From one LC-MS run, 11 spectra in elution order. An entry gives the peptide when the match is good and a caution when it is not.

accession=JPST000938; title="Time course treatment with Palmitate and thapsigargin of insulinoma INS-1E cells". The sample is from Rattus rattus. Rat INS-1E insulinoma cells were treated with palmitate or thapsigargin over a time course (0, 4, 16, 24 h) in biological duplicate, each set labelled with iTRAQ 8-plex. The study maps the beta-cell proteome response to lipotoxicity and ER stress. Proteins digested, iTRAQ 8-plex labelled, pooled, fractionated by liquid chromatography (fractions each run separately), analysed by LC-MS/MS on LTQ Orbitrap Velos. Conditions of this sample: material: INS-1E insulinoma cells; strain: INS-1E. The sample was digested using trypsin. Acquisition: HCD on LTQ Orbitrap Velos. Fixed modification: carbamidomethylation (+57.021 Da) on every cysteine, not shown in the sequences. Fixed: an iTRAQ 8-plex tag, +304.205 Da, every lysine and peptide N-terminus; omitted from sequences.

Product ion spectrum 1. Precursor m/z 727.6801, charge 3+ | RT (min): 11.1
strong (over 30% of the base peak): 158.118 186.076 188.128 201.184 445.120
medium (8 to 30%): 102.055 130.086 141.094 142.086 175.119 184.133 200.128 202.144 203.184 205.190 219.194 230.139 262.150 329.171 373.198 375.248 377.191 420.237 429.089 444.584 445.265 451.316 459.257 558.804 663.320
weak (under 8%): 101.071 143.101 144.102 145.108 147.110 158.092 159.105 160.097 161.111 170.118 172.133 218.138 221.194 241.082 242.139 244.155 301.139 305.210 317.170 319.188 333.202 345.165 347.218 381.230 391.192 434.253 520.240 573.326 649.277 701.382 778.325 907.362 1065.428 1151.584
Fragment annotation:
  175.119 y1 +R
  262.150 y2 +S
  391.192 y3 +E
  520.240 y4 +E
  649.277 y5 +E
  778.325 y6 +E
  907.362 y7 +E
  1065.428 y9 +GT
  434.253 b1 +E
  459.257 b5++
  558.804 b7++ +AQ
  158.092 y1-NH3
  573.326 b2-NH3
  701.382 b3-NH3
  101.071 Imm-Q
  102.055 Imm-E
  305.210 cleaved tag
Peptide call: ERQAQAQGTEEEEESR
Probability correct: 0.99
Other possibilities: n/a

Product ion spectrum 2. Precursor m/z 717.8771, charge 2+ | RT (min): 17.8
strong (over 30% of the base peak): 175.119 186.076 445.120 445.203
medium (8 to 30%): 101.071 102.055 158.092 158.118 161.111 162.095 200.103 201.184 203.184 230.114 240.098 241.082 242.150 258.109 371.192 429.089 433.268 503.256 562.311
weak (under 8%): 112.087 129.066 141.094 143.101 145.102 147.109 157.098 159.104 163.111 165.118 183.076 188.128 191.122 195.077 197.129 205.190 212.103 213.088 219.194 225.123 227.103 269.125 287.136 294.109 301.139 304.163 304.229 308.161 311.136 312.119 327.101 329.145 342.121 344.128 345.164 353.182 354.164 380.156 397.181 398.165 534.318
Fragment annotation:
  175.119 y1 +R
  304.163 y2 +E
  503.256 y4 +AQ
  433.268 b1 +Q
  562.311 b2 +E
  158.092 y1-NH3
  287.136 y2-NH3
  534.318 a2
  101.071 Imm-Q
  102.055 Imm-E
  112.087 Imm-R-NH3
Peptide call: QELQEAQER
Probability correct: 0.90
Other possibilities: n/a

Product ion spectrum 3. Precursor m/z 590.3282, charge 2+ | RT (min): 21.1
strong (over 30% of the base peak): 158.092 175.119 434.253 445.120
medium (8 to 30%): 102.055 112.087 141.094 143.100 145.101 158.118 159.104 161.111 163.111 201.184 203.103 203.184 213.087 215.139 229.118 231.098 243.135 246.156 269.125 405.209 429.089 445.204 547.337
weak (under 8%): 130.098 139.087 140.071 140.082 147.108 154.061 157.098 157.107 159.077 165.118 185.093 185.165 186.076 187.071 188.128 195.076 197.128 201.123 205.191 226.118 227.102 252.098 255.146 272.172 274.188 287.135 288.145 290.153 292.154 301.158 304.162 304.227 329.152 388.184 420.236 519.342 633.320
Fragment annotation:
  175.119 y1 +R
  304.162 y2 +E
  405.209 y3 +T
  633.320 y5 +VE
  434.253 b1 +E
  547.337 b2 +L
  157.107 y1-H2O
  158.092 y1-NH3
  287.135 y2-NH3
  388.184 y3-NH3
  519.342 a2
  102.055 Imm-E
  112.087 Imm-R-NH3
Peptide call: ELVETER
Probability correct: 0.85
Other possibilities: EIVETER, probability 0.10
Leucine and isoleucine cannot be told apart here.

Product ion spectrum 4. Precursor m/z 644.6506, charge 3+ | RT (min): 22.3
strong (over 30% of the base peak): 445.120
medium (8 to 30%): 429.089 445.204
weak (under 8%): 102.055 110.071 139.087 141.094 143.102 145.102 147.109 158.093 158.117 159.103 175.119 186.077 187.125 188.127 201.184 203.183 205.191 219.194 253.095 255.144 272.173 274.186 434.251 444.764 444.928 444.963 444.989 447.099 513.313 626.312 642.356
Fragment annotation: none made
Peptide call: none found

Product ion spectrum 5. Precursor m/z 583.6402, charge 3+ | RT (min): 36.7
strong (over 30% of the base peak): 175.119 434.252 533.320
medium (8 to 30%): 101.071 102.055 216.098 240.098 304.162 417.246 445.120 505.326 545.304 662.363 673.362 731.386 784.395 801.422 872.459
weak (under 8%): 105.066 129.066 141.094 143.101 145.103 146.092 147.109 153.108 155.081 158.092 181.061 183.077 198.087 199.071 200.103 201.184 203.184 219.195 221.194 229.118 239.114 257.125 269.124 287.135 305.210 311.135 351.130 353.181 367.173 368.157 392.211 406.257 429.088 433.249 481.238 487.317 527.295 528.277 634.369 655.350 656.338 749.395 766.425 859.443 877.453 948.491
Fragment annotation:
  175.119 y1 +R
  304.162 y2 +E
  417.246 y3 +L
  545.304 y4 +Q
  673.362 y5 +Q
  801.422 y6 +Q
  872.459 y7 +A
  434.252 b1 +E
  533.320 b2 +V
  662.363 b3 +E
  749.395 b4 +S
  877.453 b5 +Q
  948.491 b6 +A
  158.092 y1-NH3
  287.135 y2-NH3
  527.295 y4-H2O
  528.277 y4-NH3
  655.350 y5-H2O
  656.338 y5-NH3
  784.395 y6-NH3
  392.211 y6-H2O++
  731.386 b4-H2O
  859.443 b5-H2O
  406.257 a1
  505.326 a2
  634.369 a3
  198.087 int. SQ-H2O
  200.103 int. QA
  216.098 int. SQ
  229.118 int. VE
  257.125 int. QQ
  101.071 Imm-Q
  102.055 Imm-E
  305.210 cleaved tag
Peptide call: EVESQAQQQLER
Probability correct: 0.99
Other possibilities: n/a

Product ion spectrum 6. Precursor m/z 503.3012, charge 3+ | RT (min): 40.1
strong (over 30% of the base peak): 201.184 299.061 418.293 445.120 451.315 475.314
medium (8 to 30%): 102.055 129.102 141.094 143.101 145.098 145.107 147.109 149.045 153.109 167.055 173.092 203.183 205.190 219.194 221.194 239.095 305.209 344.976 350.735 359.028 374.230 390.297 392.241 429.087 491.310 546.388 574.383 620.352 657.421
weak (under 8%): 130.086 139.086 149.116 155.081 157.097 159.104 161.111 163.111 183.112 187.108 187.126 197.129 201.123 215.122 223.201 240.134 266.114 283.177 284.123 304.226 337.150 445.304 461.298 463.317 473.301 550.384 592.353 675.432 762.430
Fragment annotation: none made
Peptide call: no peptide assigned

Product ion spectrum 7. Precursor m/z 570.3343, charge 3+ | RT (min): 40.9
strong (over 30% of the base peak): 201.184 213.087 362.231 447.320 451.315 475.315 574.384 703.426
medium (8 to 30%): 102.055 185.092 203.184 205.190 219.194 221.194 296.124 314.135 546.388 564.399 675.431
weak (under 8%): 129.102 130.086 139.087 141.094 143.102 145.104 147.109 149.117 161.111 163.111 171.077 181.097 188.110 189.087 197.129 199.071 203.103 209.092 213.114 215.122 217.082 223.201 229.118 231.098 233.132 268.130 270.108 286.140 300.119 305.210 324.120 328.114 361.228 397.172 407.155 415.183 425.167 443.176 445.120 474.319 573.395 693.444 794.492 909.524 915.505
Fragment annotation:
  451.315 y1 +K
  564.399 y2 +I
  693.444 y3 +E
  794.492 y4 +T
  909.524 y5 +D
  362.231 b1 +G
  475.315 b2 +I
  574.384 b3 +V
  703.426 b4 +E
  915.505 b6 +PD
  675.431 y3-H2O
  447.320 a2
  546.388 a3
  185.092 int. PD-CO
  189.087 int. DT-CO
  199.071 int. DT-H2O
  203.103 int. TE-CO
  213.087 int. PD
  217.082 int. DT
  229.118 int. VE
  231.098 int. TE
  296.124 int. PDT-H2O
  314.135 int. PDT
  443.176 int. EPDT
  102.055 Imm-E
  305.210 cleaved tag
Peptide call: GIVEPDTEIK
Probability correct: 0.99
Other possibilities: n/a

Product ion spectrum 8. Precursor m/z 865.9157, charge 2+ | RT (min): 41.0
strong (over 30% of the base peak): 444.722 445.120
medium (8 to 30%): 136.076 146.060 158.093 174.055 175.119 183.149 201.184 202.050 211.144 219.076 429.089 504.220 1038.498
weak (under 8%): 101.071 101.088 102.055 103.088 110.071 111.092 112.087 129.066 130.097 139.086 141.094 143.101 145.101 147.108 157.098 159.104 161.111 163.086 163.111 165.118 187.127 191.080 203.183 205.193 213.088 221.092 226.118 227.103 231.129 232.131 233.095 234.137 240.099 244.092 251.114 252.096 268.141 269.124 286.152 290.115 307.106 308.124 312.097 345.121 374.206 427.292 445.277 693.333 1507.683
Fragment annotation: none made
Peptide call: no confident match

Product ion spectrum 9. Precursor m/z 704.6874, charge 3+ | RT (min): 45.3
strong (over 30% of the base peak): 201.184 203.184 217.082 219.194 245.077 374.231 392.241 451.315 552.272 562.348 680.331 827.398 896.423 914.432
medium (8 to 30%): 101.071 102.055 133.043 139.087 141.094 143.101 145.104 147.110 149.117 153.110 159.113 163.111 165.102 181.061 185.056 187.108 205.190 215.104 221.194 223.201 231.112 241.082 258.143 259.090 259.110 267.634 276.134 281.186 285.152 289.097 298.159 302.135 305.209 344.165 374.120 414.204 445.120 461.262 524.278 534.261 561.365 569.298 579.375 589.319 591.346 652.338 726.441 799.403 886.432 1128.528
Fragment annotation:
  451.315 y1 +K
  579.375 y2 +Q
  726.441 y3 +F
  392.241 b1 +S
  552.272 b2 +C
  680.331 b3 +Q
  827.398 b4 +F
  914.432 b5 +S
  1128.528 b7 +VD
  561.365 y2-H2O
  562.348 y2-NH3
  534.261 b2-H2O
  896.423 b5-H2O
  524.278 a2
  652.338 a3
  799.403 a4
  886.432 a5
  302.135 int. SVD
  374.120 int. DEE
  101.071 Imm-Q
  102.055 Imm-E
  133.043 Imm-C(cam)
  305.209 cleaved tag
Peptide call: SCQFSVDEEFQK
Probability correct: 0.99
Other possibilities: n/a

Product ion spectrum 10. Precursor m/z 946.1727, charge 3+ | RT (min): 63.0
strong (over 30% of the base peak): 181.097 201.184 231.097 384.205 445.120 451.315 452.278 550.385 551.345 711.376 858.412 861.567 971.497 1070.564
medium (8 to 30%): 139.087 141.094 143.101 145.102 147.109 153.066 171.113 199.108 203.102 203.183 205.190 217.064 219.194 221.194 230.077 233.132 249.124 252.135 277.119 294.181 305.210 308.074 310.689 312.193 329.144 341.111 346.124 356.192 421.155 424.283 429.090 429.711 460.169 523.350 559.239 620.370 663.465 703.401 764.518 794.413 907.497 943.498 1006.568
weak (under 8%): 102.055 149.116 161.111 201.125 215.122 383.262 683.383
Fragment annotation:
  451.315 y1 +K
  550.385 y2 +V
  663.465 y3 +L
  764.518 y4 +T
  861.567 y5 +P
  452.278 b1 +F
  551.345 b2 +V
  711.376 b3 +C
  858.412 b4 +M[Oxidation]
  971.497 b5 +L
  1070.564 b6 +V
  794.413 b4-CH4SO
  907.497 b5-CH4SO
  1006.568 b6-CH4SO
  424.283 a1
  523.350 a2
  683.383 a3
  943.498 a5
  171.113 int. PT-CO
  181.097 int. PT-H2O
  199.108 int. PT
  201.125 int. VT
  203.102 int. TE-CO
  230.077 int. DN
  231.097 int. TE
  249.124 int. FE-CO
  277.119 int. FE
  294.181 int. PTL-H2O
  308.074 int. CM[Oxidation]
  312.193 int. PTL
  329.144 int. DNV
  346.124 int. TED
  421.155 int. CM[Oxidation]L
  460.169 int. TEDN
  102.055 Imm-E
  305.210 cleaved tag
Peptide call: FVCM[Oxidation]LVTEDNVFEAPTLVK
Probability correct: 0.99
Other possibilities: n/a

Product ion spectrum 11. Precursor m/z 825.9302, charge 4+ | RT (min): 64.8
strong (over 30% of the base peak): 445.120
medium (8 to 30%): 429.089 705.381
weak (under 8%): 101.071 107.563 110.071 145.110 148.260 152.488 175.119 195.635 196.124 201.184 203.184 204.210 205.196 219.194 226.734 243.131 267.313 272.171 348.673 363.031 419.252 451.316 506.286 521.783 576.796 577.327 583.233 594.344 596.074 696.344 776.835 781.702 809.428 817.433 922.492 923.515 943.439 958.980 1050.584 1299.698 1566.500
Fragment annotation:
  175.119 y1 +R
  272.171 y2 +P
  696.344 y6
  348.673 y6++
  809.428 y7 +I
  922.492 y8 +I
  1050.584 y9 +Q
  419.252 b1 +N
  506.286 b2 +S
  577.327 b3 +A
  705.381 b4 +Q
  583.233 int. PPESGD
  101.071 Imm-Q
  110.071 Imm-H
Peptide call: NSAQPPPESGDLPTIEEALQIIHSAEPR
Probability correct: 0.90
Other possibilities: n/a